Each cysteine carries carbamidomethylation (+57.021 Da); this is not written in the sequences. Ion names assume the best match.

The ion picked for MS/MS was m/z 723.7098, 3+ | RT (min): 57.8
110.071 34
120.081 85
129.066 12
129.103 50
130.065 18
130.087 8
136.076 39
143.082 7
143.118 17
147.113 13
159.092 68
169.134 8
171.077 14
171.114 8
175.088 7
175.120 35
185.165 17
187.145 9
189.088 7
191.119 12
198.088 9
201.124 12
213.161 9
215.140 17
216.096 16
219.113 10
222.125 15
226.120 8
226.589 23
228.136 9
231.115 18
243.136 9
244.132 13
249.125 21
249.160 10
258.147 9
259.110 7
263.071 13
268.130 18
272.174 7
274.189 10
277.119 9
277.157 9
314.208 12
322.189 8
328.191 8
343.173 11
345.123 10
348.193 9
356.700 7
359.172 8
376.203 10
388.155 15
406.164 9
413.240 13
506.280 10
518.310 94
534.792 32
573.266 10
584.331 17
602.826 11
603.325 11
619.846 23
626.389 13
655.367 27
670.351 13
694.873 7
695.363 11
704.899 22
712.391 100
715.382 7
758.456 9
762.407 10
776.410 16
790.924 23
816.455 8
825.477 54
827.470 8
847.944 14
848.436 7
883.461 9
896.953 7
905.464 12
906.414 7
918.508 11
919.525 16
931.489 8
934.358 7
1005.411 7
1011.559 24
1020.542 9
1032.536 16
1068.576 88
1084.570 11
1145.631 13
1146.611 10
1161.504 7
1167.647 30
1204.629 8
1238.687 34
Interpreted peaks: 175.12 (y1), 274.19 (y2), 816.46 (y7), 931.49 (y8), 1032.54 (y9), 1145.63 (y10), 694.87 (y12++), 776.41 (y13++), 1020.54 (y17++), 277.12 (b2), 406.16 (b3), 848.44 (b14++), 259.11 (b2-H2O), 388.16 (b3-H2O), 249.13 (a2), 120.08 (imm. F), 136.08 (imm. Y)
ID: EFELVYN[+0.9840]KLTDTQLAEVR
Confidence: 0.95
Modifications: deamidation on N7; Cleavages seen: 12 of 17; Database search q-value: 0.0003; Source protein: ATP synthase subunit delta, chloroplastic (ATPD, Q9SSS9); Position in protein: 141-158; Taxon: Arabidopsis thaliana; Observed mass: 2168.108 Da; Residues the ladder does not order: L4-V5, N7-K8, T12-L14, A15-E16

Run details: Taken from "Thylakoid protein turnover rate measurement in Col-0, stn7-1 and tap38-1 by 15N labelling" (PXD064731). Sample: Arabidopsis thaliana. The sample: strain: Col-0; genotype: wild type; treatment: 15N metabolic labelling. Proteins were digested with trypsin. Spectra from Orbitrap Exploris 240, fragmentation method HCD.